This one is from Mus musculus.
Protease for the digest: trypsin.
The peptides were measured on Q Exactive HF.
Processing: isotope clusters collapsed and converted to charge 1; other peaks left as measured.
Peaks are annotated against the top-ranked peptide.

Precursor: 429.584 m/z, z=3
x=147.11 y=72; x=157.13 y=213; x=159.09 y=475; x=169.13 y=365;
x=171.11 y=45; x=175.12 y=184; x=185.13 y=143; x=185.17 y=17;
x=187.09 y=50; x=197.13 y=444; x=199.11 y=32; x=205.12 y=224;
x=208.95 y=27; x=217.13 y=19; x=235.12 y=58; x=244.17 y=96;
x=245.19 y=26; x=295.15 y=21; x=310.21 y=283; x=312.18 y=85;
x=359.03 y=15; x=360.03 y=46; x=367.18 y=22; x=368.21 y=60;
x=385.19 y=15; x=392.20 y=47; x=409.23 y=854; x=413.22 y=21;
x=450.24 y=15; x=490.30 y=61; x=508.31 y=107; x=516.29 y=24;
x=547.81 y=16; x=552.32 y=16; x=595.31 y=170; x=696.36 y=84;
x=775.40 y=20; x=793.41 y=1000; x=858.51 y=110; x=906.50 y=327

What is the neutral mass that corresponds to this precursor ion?
1285.730 Da, from (m/z − 1.00728) × 3.

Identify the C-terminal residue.
Arginine, R.

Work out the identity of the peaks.
175.12: y1; 312.18: y2; 409.23: y3; 205.12: y3++; 595.31: y4; 696.36: y5; 793.41: y6; 906.50: y7; 368.21: y9+++; 185.13: b2; 295.15: y2-NH3; 392.20: y3-NH3; 775.40: y6-H2O; 547.81: b10-H2O++; 157.13: a2; 169.13: internal PV-CO; 171.11: internal PT-CO; 197.13: internal PV; 199.11: internal PT; 235.12: internal PH; 310.21: internal PVL; 367.18: internal PTW-H2O; 385.19: internal PTW; 508.31: internal PVLPT; 159.09: W immonium

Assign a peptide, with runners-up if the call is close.
1. LAPVLPTWPHR	99%